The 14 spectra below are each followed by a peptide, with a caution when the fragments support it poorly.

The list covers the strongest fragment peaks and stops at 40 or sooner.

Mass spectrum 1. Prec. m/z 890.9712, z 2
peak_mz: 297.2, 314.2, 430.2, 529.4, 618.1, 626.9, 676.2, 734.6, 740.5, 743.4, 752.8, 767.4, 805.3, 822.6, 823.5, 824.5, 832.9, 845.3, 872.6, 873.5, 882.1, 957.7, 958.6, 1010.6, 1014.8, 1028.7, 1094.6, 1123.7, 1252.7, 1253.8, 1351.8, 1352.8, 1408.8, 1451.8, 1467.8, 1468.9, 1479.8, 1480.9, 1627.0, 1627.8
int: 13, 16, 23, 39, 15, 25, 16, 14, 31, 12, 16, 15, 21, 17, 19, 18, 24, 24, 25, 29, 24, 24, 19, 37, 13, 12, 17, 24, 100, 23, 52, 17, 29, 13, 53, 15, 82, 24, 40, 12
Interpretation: FR(+10)PINENELEVGAFK(+8) (99%)
Marked peaks:
297.2	b2-NH3+
314.2	b2+
430.2	y4+
529.4	y5+
626.9	b10++
734.6	y13++
740.5	b13++
767.4	b6+
882.1	parent-H2O++
1010.6	b8+
1014.8	y9+
1123.7	b9+
1252.7	b10+
1253.8	b10+ isotope
1351.8	b11+
1408.8	b12+
1451.8	a13+
1467.8	y13+
1468.9	y13+ isotope
1479.8	b13+
1480.9	b13+ isotope
1627.0	b14+
1627.8	b14+ isotope

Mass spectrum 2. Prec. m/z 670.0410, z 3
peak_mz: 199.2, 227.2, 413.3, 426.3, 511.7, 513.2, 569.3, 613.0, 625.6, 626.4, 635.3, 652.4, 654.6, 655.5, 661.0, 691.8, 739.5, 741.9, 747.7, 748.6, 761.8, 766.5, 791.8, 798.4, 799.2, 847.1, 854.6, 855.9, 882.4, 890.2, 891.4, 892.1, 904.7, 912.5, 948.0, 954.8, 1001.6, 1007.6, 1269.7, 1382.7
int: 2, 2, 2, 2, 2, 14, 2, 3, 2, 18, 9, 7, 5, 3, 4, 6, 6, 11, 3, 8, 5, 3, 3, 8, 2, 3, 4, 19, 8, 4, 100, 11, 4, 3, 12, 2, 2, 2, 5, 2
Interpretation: ILADLEESK(+8)FDILSQLR(+10) (99%)
Marked peaks:
199.2	a2+
227.2	b2+
413.3	b4+
426.3	y3+
513.2	y4+
613.0	y10++
626.4	y5+
635.3	b11++
691.8	b12++
739.5	y6+
741.9	y12++
748.6	b13++
766.5	b7-H2O+
798.4	y13++
854.6	y7+
855.9	y14++ or b15++
882.4	y15-H2O++
891.4	y15++
912.5	b16++
948.0	y16++
1001.6	y8+
1007.6	b9+
1269.7	b11+
1382.7	b12+

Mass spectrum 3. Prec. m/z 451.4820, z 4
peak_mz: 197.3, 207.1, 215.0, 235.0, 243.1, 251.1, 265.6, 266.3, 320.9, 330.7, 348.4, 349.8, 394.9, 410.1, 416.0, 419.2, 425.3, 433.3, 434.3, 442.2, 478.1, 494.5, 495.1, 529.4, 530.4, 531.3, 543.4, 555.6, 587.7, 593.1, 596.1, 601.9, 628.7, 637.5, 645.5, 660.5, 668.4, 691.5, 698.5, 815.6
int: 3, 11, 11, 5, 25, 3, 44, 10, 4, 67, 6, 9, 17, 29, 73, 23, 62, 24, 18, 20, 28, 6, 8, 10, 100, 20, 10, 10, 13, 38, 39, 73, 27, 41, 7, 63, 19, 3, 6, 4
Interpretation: QQDTK(+8)HELDVAPMFK(+8) (60%)
Marked peaks:
265.6	y4++
425.3	b11+++
433.3	y3+
478.1	y12+++
495.1	b8++
529.4	y9++
530.4	y4+
531.3	y4+ isotope
543.4	b9-H2O++
601.9	b10++
637.5	b11++

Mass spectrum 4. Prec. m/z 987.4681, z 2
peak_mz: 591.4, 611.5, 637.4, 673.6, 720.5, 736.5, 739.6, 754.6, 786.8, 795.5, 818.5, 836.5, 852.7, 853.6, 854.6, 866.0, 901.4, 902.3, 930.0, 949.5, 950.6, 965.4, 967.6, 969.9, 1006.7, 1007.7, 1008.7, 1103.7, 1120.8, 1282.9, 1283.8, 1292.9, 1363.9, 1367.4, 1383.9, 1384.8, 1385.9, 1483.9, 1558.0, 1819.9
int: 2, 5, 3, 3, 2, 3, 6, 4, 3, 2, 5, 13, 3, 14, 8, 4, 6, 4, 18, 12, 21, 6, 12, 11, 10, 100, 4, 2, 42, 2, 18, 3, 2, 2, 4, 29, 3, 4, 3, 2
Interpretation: DGASC(cam)VTYIGPNGAGHYVK(+8) (99%)
Marked peaks:
611.5	y5+
739.6	y7+
836.5	b8-H2O+
853.6	y8+
866.0	y16++
930.0	y18++
949.5	b9-H2O+
950.6	y9+
967.6	b9+
1006.7	b10-H2O+
1007.7	y10+
1008.7	y10+ isotope
1120.8	y11+
1283.8	y12+
1292.9	b13+
1363.9	b14+
1384.8	y13+
1385.9	y13+ isotope
1483.9	y14+
1558.0	b16+
1819.9	b18+

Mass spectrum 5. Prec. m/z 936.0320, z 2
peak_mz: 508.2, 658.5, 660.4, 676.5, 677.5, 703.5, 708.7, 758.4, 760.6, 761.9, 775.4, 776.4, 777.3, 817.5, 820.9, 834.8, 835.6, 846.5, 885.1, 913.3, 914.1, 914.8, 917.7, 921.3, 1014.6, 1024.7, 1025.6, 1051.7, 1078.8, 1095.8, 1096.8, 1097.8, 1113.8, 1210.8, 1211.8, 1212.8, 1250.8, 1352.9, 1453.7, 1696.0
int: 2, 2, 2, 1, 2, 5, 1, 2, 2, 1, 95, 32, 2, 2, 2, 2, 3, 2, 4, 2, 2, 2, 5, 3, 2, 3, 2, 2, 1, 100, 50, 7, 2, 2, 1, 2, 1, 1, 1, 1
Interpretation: VREAGFDPAAVVVVATIR selected as M+1 (90%)
Marked peaks:
658.5	y6+
660.4	b6+
758.4	b7-NH3+
775.4	b7+
776.4	b7+ isotope
1014.6	b10+
1095.8	y11+
1096.8	y11+ isotope
1113.8	b11+
1210.8	y12+
1211.8	y12+ isotope
1212.8	b12+
1696.0	b17+

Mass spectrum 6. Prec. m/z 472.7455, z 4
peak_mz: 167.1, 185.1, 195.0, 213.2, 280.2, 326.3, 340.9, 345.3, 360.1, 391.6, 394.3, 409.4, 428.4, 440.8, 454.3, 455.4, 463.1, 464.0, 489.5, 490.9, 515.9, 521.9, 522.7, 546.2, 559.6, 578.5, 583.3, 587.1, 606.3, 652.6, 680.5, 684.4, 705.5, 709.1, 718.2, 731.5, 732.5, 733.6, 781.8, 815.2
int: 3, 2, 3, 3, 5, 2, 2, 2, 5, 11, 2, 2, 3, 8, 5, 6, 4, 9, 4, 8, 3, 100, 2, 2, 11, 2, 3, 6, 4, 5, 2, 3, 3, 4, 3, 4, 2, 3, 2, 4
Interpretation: (+26)-EGLPLRSEYHEQYLK (80%)
Marked peaks:
195.0	b2-H2O+
213.2	b2+
440.8	b11-H2O+++
490.9	y7++
521.9	y12+++
559.6	y13+++
680.5	y5+
781.8	y12++

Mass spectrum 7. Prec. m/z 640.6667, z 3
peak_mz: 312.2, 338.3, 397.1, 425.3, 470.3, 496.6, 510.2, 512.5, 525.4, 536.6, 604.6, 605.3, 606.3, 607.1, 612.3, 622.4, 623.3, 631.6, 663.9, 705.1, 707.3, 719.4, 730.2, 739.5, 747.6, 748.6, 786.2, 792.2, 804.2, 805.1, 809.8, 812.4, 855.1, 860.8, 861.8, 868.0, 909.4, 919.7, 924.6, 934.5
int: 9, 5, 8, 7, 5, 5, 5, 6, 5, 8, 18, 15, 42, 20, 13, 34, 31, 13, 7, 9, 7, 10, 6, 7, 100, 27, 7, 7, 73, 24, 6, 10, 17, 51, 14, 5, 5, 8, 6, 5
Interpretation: DYDTLVSEGFGLLQAVGK(+8) (35%) / DYDTIVSEGFGLLQAVGK(+8) (35%)
Mass alone cannot separate the I and L versions.
Marked peaks, assuming the first:
312.2	y6++
510.2	y5+
605.3	y6-H2O+
606.3	y6-NH3+
607.1	y6-NH3+ isotope
707.3	b6+
719.4	y7-NH3+
812.4	y16-H2O++
855.1	b16++

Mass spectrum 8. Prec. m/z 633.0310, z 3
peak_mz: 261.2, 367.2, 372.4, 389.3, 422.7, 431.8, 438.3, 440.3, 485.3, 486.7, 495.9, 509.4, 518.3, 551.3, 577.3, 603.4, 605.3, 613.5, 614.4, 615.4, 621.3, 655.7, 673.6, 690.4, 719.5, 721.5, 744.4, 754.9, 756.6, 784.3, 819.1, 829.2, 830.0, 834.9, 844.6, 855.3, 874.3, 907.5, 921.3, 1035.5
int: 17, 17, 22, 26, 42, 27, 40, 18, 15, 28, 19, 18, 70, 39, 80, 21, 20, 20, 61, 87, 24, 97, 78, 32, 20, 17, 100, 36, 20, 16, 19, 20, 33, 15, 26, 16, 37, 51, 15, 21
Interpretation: (+26)-IVQALPTIQYIIEQGGK (85%)
Marked peaks:
261.2	y3+
367.2	b3+
389.3	y4+
422.7	b8-H2O++
431.8	b8++
438.3	b4+
495.9	b9++
509.4	y9-H2O++
518.3	y5+
551.3	b5+
577.3	b10++
614.4	y6-NH3+
690.4	b12++
721.5	a7+ or y13-H2O++
744.4	y7+
754.9	b13++
819.1	b14++
830.0	y15++
844.6	b8-H2O+
907.5	y8+
1035.5	y9+

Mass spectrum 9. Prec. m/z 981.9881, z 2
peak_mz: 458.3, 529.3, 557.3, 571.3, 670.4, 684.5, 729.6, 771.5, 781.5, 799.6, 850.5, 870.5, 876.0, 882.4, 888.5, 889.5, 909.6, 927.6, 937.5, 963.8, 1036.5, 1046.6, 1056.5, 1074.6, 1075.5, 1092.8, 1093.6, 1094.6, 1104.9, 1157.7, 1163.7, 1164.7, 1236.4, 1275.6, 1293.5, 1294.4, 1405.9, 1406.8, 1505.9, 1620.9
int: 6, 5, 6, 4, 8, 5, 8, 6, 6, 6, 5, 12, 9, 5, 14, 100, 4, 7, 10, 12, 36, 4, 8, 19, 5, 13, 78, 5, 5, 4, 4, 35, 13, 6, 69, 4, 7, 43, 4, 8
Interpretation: WGVDVIEAGFPASSTGSFK(+8) (99%)
Marked peaks:
458.3	b4+
557.3	b5+
670.4	b6+
771.5	a7+
781.5	b7-H2O+
799.6	b7+
870.5	b8+
889.5	y9+
909.6	b9-H2O+
927.6	b9+
1036.5	y10+
1046.6	a10+
1056.5	b10-H2O+
1074.6	b10+
1093.6	y11+
1094.6	y11+ isotope
1164.7	y12+
1275.6	y13-H2O+
1293.5	y13+
1294.4	y13+ isotope
1406.8	y14+
1505.9	y15+
1620.9	y16+

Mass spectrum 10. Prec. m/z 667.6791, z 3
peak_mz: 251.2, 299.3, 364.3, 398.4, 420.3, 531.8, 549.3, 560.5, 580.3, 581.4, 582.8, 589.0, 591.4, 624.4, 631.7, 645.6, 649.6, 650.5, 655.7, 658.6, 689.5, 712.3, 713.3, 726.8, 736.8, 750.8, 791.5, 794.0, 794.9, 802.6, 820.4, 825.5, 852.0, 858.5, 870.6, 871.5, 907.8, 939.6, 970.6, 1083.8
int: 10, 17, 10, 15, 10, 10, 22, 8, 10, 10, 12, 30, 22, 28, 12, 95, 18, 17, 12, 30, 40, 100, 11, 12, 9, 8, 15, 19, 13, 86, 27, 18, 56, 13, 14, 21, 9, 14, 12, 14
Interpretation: (cam)-LKVPEPVNQNIYEMNR (60%) / LK(cam)VPEPVNQNIYEMNR (10%)
Same sequence; the site is what is uncertain.
Marked peaks, assuming the first:
299.3	b2+
398.4	b3+
420.3	y3+
531.8	b9++
549.3	y4+
589.0	b10++
591.4	y9++
624.4	b5+
645.6	b11++
689.5	y11++
712.3	y5+
713.3	y5+ isotope
726.8	b12++
791.5	b13++
802.6	y13++
825.5	y6+
852.0	y14++
939.6	y7+

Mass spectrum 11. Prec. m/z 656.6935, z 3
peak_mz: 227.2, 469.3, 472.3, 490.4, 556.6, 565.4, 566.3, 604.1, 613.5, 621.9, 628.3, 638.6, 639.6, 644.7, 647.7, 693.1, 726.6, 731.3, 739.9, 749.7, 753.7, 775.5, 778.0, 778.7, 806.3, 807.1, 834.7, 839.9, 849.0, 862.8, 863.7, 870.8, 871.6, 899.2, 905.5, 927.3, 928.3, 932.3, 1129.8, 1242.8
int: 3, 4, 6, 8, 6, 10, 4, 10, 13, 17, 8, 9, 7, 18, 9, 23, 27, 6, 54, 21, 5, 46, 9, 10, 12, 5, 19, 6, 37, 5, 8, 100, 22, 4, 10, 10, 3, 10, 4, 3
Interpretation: SALFAPEK(+8)YNIISEIEK(+8) (90%)
Marked peaks:
472.3	b5-H2O+
490.4	b5+
556.6	b10-H2O++
565.4	b10++
613.5	y5+
621.9	b11++ or y16-H2O+++
726.6	y6+
739.9	y12++
775.5	y13++
849.0	y14++
905.5	y15++
932.3	y16-H2O++
1129.8	b10+
1242.8	b11+

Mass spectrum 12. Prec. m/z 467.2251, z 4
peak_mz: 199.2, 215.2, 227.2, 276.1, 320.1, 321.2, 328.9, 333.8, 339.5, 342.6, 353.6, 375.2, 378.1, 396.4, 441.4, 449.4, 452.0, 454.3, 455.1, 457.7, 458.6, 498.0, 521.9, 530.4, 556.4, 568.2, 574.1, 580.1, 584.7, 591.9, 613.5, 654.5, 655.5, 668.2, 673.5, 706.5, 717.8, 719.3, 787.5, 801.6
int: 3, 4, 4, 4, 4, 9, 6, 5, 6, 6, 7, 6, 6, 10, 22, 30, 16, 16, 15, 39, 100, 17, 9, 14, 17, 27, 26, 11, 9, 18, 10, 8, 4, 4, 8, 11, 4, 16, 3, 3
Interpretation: (+26)-NYKDHANELNHEVEK (80%)
Marked peaks:
321.2	y5++
375.2	y3+
498.0	b12+++
521.9	y13+++
556.4	y9++ or b9++
574.1	b14+++
591.9	y10++
613.5	b10++
717.8	y12++

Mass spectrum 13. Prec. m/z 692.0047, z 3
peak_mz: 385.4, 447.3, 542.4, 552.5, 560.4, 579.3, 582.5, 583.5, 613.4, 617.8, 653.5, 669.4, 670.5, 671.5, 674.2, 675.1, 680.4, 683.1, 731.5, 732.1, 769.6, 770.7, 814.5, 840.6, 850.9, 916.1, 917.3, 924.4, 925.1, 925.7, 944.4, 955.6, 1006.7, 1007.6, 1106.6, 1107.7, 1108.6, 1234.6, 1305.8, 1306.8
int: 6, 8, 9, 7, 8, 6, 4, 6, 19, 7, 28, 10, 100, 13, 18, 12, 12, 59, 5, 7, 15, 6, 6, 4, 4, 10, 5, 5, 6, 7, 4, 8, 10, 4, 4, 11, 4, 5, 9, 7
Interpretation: ISVFSENNDIDAVGAC(cam)VGAK(+8) (90%)
Marked peaks:
385.4	y8++
447.3	b4+
542.4	y5+
560.4	b10++
583.5	y12-H2O++
613.4	y6+
653.5	b12++ or y7-NH3+
670.5	y7+
671.5	y7+ isotope
731.5	b14++
769.6	y8+
770.7	y8+ isotope
814.5	y16++
840.6	y9+
916.1	b18-H2O++
925.1	b18++
955.6	y10+
1006.7	b9+
1007.6	b9+ isotope
1234.6	b11+
1305.8	b12+
1306.8	b12+ isotope

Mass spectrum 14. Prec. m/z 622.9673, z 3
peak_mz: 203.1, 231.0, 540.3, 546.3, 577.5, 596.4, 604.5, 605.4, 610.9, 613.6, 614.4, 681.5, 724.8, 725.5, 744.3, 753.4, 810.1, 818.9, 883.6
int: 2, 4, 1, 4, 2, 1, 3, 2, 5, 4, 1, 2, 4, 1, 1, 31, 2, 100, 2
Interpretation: TEMGSNPTELDQVNR(+10)R(+10) (90%)
Marked peaks:
203.1	a2+
231.0	b2+
681.5	y11++
724.8	y12++
753.4	y13++
810.1	y14-H2O++
818.9	y14++

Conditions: The sample was sourced from Staphylococcus aureus subsp. aureus str. Newman. Peptides were generated by digestion with trypsin. Fragment masses are of low resolution, good to about 0.5 m/z.